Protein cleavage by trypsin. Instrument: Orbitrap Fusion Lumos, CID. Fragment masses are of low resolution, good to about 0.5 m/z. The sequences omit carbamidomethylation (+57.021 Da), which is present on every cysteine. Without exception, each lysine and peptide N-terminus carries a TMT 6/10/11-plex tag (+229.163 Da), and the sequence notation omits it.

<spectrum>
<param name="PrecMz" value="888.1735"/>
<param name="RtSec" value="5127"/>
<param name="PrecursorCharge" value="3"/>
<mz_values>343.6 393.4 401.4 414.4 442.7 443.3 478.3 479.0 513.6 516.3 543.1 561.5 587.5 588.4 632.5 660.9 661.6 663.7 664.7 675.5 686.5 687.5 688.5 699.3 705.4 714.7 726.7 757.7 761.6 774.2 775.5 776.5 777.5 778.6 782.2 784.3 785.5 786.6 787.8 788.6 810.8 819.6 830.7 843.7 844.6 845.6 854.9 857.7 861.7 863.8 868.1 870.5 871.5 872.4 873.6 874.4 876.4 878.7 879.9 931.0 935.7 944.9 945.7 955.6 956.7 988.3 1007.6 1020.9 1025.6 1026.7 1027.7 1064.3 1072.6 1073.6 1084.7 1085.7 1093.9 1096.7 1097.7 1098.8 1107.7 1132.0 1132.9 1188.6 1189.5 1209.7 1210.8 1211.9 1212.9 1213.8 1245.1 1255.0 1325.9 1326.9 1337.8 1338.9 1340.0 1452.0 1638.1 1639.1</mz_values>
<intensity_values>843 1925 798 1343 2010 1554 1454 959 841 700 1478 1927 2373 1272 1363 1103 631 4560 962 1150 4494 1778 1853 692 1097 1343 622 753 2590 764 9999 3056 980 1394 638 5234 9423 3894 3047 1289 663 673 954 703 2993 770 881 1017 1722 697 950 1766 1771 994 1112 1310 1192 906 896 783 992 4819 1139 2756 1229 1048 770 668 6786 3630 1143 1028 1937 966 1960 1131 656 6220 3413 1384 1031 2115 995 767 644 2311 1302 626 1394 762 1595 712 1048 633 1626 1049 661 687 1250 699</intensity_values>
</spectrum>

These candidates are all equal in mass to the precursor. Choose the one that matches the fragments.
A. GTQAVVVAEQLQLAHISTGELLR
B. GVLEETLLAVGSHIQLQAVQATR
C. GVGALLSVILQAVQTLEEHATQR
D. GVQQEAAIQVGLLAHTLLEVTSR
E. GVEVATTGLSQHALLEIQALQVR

A, GTQAVVVAEQLQLAHISTGELLR. A count of matched b and y ions gives 23 for A, 8 for B, 7 for C, 4 for D and 9 for E.

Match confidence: 0.99
Peak annotations: 401.4 -> y3 | 513.6 -> y9^2 | 516.3 -> b3 | 587.5 -> y5 | 663.7 -> b11^2 | 686.5 -> b5 | 687.5 -> b5 isotope | 688.5 -> y6 | 775.5 -> y7 | 776.5 -> y7 isotope | 784.3 -> b13^2 | 785.5 -> b6 | 786.6 -> b6 isotope | 819.6 -> b14^2 | 854.9 -> y15^2 | 935.7 -> b16-18^2 | 944.9 -> b16^2 | 955.6 -> b8 | 956.7 -> b8 isotope | 988.3 -> b17^2 | 1007.6 -> y9-18 | 1025.6 -> y9 | 1026.7 -> y9 isotope | 1084.7 -> b9 | 1085.7 -> b9 isotope | 1096.7 -> y10 | 1097.7 -> y10 isotope | 1132.0 -> b20^2 | 1209.7 -> y11 | 1210.8 -> y11 isotope | 1212.9 -> b10 | 1213.8 -> b10 isotope | 1325.9 -> b11 | 1326.9 -> b11 isotope | 1337.8 -> y12 | 1338.9 -> y12 isotope | 1638.1 -> b14 | 1639.1 -> b14 isotope